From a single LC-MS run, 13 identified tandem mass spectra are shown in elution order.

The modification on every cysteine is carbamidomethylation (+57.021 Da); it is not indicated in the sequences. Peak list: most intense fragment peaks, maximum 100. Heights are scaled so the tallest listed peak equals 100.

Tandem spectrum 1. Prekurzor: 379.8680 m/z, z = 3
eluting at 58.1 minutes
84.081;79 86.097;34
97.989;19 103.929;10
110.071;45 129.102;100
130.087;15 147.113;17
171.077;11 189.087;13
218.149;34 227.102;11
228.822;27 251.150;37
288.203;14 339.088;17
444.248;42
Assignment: LHETNVPEAK
Conf.: good, 90%
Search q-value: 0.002
Assigned peaks: y1-18 129.102 | imm K-17 84.081 | imm H 110.071 | y4 444.248 | b2 251.150 | imm L/I 86.097 | y2 218.149 | y1 147.113 | y1-17 130.087 | internal PE 227.102

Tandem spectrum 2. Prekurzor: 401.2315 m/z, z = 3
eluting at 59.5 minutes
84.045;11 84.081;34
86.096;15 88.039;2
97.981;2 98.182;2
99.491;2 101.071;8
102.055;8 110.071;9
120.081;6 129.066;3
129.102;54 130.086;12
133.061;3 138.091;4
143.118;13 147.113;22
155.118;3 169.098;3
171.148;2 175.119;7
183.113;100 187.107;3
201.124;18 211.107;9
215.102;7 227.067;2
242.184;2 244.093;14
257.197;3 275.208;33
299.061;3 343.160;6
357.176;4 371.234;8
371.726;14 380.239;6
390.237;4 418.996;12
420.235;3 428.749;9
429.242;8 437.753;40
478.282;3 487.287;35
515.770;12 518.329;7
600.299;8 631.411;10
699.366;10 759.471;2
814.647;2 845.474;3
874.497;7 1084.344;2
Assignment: EVVDQLKDKK
Conf.: firm, 99%
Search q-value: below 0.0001
Assigned peaks: y1-18 129.102 | y7^2 437.753 | y8^2 487.287 | imm K-17 84.081 | y2 275.208 | y1 147.113 | a2 201.124 | imm L/I 86.096 | y6-17^2 371.726 | internal DQ 244.093 | y1-17 130.086 | imm E-18 84.045 | y5 631.411 | b2-18 211.107 | y7-18^2 428.749 | y7-17^2 429.242 | a1 102.055 | imm Q 101.071 | y6-18^2 371.234 | internal VD 215.102 | y7 874.497 | y4 518.329 | internal VDQ 343.160 | y6^2 380.239 | y3 390.237 | internal DQL 357.176 | y3-17^2 187.107 | y2-18 257.197 | y8-18^2 478.282 | y6 759.471 | internal LK 242.184 | imm D 88.039

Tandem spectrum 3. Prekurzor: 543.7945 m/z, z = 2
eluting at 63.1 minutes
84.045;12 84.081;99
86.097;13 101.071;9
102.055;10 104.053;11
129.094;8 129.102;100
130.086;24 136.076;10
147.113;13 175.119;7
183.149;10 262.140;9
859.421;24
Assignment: KVATYYVDK
Conf.: good, 90%
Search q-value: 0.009
Assigned peaks: y1-18 129.102 | imm K-17 84.081 | y1-17 130.086 | y7 859.421 | y1 147.113 | imm Y 136.076 | y2 262.140

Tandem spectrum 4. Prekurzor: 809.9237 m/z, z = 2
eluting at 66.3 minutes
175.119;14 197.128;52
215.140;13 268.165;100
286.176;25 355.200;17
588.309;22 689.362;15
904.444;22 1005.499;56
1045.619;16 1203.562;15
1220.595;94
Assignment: ITAISQTTNTPTNTR
Conf.: firm, 99%
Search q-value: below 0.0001
Assigned peaks: b3-18 268.165 | y11 1220.595 | y9 1005.499 | b2-18 197.128 | b3 286.176 | y5 588.309 | y8 904.444 | y6 689.362 | y11-17 1203.562 | y1 175.119 | b2 215.140

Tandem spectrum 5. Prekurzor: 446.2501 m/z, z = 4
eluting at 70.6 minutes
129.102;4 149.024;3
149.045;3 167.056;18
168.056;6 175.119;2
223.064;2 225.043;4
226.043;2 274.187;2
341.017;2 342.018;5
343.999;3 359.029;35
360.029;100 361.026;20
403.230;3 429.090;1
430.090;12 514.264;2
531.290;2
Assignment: AKEILEKEPNVQEVR
Conf.: good, 90%
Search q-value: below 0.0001
Assigned peaks: y3 403.230 | y4 531.290 | y1 175.119 | y4-17 514.264 | y2 274.187

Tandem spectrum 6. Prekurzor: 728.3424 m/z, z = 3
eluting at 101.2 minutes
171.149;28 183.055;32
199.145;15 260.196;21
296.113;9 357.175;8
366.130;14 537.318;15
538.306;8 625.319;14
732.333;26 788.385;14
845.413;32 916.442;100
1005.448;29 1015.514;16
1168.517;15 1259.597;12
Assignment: KPYGDGNLCYVGAYSYDLK
Conf.: good, 90%
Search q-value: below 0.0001
Assigned peaks: y8 916.442 | b8 845.413 | b9 1005.448 | b7 732.333 | y2 260.196 | y9 1015.514 | b10 1168.517 | y5 625.319 | internal SYD 366.130 | y6 788.385

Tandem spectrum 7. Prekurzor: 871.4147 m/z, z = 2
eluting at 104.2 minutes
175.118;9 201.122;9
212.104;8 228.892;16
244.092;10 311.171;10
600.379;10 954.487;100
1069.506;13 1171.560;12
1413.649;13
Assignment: VTQDQTDPQYMFLR
Conf.: good, 90%
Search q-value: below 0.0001
Assigned peaks: y7 954.487 | y11 1413.649 | y8 1069.506 | b3-18 311.171 | internal QD 244.092 | y1 175.118 | b2 201.122

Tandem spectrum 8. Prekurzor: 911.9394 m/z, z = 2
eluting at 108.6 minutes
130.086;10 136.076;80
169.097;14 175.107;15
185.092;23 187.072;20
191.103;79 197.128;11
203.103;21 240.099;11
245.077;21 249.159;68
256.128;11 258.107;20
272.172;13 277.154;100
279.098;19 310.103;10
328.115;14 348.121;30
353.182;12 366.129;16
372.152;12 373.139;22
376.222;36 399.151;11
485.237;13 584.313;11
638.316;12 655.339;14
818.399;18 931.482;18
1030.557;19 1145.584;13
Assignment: LYVADQQLVDAADETTA
Conf.: good, 90%
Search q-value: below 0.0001
Assigned peaks: b2 277.154 | imm Y 136.076 | y2 191.103 | a2 249.159 | b3 376.222 | internal TT-18 185.092 | internal TT 203.103 | internal DE 245.077 | internal AD 187.072 | internal DAA 258.107 | b9 1030.557 | b8 931.482 | b7 818.399 | internal TT-28 175.107 | internal DQQL 485.237 | b10 1145.584 | internal DQQ 372.152

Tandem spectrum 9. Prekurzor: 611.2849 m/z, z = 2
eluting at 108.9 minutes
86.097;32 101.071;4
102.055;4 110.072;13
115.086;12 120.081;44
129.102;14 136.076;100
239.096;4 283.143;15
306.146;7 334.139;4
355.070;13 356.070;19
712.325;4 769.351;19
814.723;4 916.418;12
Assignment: AAYFGMFDTAK
Conf.: good, 90%
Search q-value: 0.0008
Assigned peaks: imm Y 136.076 | imm F 120.081 | y7 769.351 | y1-18 129.102 | a2 115.086 | y8 916.418 | b3 306.146 | y6 712.325

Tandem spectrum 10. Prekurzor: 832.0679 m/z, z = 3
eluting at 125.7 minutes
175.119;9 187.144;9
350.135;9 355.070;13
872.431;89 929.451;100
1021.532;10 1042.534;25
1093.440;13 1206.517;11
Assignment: SDFAAACQNAGIVFIGPSPDVMAR
Conf.: good, 90%
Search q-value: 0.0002
Assigned peaks: y9 929.451 | y8 872.431 | y10 1042.534 | b11 1093.440 | b12 1206.517 | y1 175.119 | b3 350.135

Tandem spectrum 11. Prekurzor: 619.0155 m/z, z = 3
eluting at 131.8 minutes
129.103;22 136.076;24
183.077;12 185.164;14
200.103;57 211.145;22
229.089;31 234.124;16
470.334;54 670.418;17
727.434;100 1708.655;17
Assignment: AQIEAIQNFIGAEPLIK
Conf.: good, 90%
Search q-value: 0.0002
Assigned peaks: y7 727.434 | b2 200.103 | y4 470.334 | internal PL 211.145 | y1-18 129.103 | y6 670.418 | b2-17 183.077

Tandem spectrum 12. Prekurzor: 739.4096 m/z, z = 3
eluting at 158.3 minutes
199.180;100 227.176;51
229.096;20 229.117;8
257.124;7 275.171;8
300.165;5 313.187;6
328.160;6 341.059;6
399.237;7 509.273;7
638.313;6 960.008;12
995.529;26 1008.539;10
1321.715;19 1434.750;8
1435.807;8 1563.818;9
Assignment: LLAGAGAVEIELAKEIESFGAK
Conf.: good, 90%
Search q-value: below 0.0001
Assigned peaks: a2 199.180 | b2 227.176 | y20^2 995.529 | y12 1321.715 | y19^2 960.008 | y9 1008.539 | y14 1563.818 | y3 275.171 | internal VE 229.117 | y5 509.273 | internal AGAG 257.124 | internal LAGA 313.187 | y6 638.313

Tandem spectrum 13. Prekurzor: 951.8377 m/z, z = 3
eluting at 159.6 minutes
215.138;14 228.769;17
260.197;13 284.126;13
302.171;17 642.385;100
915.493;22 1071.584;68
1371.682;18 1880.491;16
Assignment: TLSPGATLMAGGLAGIANWGVCIPADVLK
Conf.: good, 90%
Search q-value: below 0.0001
Assigned peaks: y6 642.385 | y10 1071.584 | y8 915.493 | b3 302.171 | b2 215.138 | internal PAD 284.126 | y2 260.197

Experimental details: The biological source of the sample is Caenorhabditis elegans. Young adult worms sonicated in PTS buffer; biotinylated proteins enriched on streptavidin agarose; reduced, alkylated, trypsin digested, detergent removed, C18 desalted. Recorded for this sample: material: whole animals, neuronal proteins labelled by TurboID; genotype: pan-neuronal pkc-1(A160E) gain of function; pan-neuronal TurboID; time: young adult; extract: streptavidin-enriched proteins, total peptides. Digestion of the proteins employed trypsin. Setup: Q Exactive HF, HCD.